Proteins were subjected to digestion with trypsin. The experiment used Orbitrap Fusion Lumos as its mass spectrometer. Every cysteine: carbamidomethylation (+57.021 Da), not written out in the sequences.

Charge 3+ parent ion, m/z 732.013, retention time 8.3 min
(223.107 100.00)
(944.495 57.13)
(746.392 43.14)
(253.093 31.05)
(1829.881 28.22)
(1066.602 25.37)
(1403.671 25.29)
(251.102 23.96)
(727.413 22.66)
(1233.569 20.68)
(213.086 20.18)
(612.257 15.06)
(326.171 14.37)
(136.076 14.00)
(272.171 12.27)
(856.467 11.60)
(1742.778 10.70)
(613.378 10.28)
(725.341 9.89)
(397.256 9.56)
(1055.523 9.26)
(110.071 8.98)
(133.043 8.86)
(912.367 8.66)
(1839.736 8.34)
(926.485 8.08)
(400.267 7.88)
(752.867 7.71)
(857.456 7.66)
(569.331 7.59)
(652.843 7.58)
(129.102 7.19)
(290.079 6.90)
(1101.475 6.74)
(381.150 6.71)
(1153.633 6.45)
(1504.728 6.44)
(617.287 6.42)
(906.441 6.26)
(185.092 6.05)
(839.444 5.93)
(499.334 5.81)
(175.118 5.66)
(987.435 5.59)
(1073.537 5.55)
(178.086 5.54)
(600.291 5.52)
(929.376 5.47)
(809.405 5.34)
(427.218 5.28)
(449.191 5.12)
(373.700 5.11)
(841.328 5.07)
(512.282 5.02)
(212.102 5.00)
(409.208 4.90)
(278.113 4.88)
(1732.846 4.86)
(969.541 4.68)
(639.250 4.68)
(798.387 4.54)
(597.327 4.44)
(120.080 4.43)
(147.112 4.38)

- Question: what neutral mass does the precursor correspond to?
  The calculation (m/z − 1.00728) × 3 returns 2193.017 Da.

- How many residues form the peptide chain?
  It contains 19 residues.

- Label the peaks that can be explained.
  110.07 = Imm-H, 129.10 = y1-H2O, 133.04 = Imm-C(cam), 136.08 = Imm-Y, 147.11 = y1, 185.09 = int. PD-CO, 212.10 = int. NP, 213.09 = int. PD, 223.11 = a2, 251.10 = b2, 253.09 = int. HD, 278.11 = int. YN, 290.08 = int. CE, 326.17 = int. PDL, 373.70 = y6++, 397.26 = y3, 427.22 = int. PDLT, 512.28 = y4, 597.33 = int. PDLTGL, 600.29 = int. PHDHI, 617.29 = y10++, 746.39 = y6, 752.87 = y13++, 809.41 = y14++, 906.44 = y16-H2O++, 926.49 = y8-H2O, 944.50 = y8, 1055.52 = y9-H2O, 1073.54 = y9, 1233.57 = y10, 1403.67 = y12, 1504.73 = y13, 1829.88 = y16

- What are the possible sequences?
  SYNPDLTGLCEPTPHDHIK (99%)

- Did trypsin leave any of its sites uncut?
  Zero.

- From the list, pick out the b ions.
  b2.